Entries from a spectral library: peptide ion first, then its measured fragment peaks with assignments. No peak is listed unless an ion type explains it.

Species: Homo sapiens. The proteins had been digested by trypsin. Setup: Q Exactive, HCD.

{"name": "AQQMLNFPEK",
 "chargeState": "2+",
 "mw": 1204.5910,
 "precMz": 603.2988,
 "mz_array": [120.081, 129.102, 130.086, 147.112, 172.108, 183.076, 199.108, 200.102, 217.135, 227.102, 228.134, 232.111, 245.131, 258.146, 260.104, 276.154, 311.133, 328.160, 355.194, 359.174, 373.206, 375.201, 459.204, 494.748, 503.753, 504.256, 520.274, 558.778, 567.781, 572.281, 594.787, 634.315, 669.299, 747.401, 878.438, 1006.496, 1117.519],
 "intensity_array": [153, 165, 137, 237, 87, 587, 148, 999, 121, 186, 181, 54, 79, 136, 73, 128, 83, 350, 55, 75, 953, 47, 94, 137, 118, 123, 249, 69, 79, 124, 189, 257, 47, 345, 416, 758, 73],
 "label": ["Imm-F", "y1-H2O", "y1-NH3", "y1", "a2", "b2-NH3", "internal-PE-CO", "b2", "internal-ML-CO", "internal-PE", "internal-LN", "internal-QM-CO", "internal-ML", "y2-H2O", "internal-QM", "y2", "b3-NH3", "b3", "y3-H2O", "internal-MLN", "y3", "internal-LNF", "b4", "y8-H2O++", "y8++", "y8++ 13C", "y4", "y9-H2O++", "y9++", "b5", "p-NH3++", "y5", "b6-NH3", "y6", "y7", "y8", "y9-NH3"]}
Match confidence: 99%